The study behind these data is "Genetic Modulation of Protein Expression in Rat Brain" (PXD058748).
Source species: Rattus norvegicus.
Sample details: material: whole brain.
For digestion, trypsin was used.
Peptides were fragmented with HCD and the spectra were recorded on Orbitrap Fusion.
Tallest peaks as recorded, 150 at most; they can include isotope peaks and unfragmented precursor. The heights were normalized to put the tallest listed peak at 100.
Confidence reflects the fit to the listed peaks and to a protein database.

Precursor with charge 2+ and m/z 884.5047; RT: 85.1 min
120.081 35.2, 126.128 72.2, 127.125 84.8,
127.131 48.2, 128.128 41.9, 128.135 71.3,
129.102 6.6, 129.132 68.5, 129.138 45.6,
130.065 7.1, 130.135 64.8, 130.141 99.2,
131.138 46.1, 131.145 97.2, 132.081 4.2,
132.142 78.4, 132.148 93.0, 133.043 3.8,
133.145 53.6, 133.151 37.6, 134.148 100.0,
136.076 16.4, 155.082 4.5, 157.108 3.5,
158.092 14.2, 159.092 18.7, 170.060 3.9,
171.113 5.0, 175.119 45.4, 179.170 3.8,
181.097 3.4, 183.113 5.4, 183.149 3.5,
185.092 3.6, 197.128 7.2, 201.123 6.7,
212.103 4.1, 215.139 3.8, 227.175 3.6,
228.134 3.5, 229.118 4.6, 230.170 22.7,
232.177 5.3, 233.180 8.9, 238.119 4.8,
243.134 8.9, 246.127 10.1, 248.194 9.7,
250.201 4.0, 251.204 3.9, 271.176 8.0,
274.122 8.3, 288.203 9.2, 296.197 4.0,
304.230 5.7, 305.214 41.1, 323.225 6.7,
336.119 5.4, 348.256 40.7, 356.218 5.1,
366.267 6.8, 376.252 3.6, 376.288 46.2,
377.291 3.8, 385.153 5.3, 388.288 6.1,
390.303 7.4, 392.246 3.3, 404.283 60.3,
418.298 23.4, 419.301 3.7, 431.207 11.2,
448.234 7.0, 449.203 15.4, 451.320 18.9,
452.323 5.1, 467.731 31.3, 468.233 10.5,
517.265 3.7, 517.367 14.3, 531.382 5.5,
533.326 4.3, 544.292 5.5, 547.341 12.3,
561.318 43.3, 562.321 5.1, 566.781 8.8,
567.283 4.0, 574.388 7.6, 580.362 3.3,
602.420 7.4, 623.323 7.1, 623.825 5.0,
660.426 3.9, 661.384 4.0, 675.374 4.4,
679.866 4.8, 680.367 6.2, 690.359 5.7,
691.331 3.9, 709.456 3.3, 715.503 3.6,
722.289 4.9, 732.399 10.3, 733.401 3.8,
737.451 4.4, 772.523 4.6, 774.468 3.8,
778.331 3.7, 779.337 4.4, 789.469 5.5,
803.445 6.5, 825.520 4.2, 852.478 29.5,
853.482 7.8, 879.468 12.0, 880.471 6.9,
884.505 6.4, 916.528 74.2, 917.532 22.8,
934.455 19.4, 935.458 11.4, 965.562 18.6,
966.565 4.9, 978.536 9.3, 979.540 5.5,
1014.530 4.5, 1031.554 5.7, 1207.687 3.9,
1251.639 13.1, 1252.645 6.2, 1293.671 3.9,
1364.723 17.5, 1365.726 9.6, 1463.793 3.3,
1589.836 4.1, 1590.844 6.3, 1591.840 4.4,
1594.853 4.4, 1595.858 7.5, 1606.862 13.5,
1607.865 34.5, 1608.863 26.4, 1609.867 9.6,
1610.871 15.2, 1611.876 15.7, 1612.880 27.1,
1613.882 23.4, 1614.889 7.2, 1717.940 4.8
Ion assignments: y1 +R at 175.119, y2 +L at 288.203, y3 +C[Carbamidomethyl] at 448.234, y4 +L at 561.318, y5 +E at 690.359, y6 +L at 803.445, y7 +L at 916.528, y8 +D at 1031.554, y10 +GY at 1251.639, y11 +L at 1364.723, b1 +[TMTpro]-V at 404.283, b2 +L at 517.367, b3 +G at 574.388, b4 +Y at 737.451, b5 +D at 852.478, b6 +L at 965.562, b8 +LE at 1207.687, y1-18 at 157.108, y1-17 at 158.092, y2-17 at 271.176, y3-17 at 431.207, y4-17 at 544.292, y8-17 at 1014.530, a1 at 376.288, a4 at 709.456, parent^2 at 884.505, int GYD at 336.119, int LLE at 356.218, int LGYD at 449.203, Imm-C(cam) at 133.043, Imm-Y at 136.076, cleaved tag at 305.214, reporter ion at 126.128, reporter ion at 127.125, reporter ion at 127.131, reporter ion at 128.128, reporter ion at 128.135, reporter ion at 129.132, reporter ion at 129.138, reporter ion at 130.135, reporter ion at 130.141, reporter ion at 131.138, reporter ion at 131.145, reporter ion at 132.142, reporter ion at 132.148, reporter ion at 133.145, reporter ion at 133.151, reporter ion at 134.148, a1 M+1 at 377.291, y4 M+1 at 562.321, b5 M+1 at 853.482, y7 M+1 at 917.532, b6 M+1 at 966.565, y10 M+1 at 1252.645, y11 M+1 at 1365.726
Interpretation: [TMTpro]-VLGYDLLELC[Carbamidomethyl]LR
Reliability: firm, 99%
Modified residues: a TMTpro tag on the N-terminus and carbamidomethylation on C10
Formula: C74[13C]7H135N17[15N]2O22S
Precursor error: +1.3 ppm
Bond coverage: 11 of 11
Neutral mass: 1766.995 Da